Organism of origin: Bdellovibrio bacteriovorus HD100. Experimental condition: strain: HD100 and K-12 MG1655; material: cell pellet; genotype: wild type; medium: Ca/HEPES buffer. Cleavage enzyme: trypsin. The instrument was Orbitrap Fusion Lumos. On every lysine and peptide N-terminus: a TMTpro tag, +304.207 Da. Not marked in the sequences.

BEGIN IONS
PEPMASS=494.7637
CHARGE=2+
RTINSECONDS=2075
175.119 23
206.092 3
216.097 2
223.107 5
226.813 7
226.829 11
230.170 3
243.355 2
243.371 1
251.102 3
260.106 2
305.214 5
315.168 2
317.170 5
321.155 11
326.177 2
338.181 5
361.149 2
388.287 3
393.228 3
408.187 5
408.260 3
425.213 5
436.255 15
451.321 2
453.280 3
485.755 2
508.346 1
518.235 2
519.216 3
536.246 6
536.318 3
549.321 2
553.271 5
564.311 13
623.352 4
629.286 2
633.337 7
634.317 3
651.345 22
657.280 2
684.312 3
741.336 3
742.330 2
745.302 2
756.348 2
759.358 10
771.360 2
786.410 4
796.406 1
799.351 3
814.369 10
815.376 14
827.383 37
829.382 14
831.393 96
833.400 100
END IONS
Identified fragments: nothing assigned
Ranking: unidentified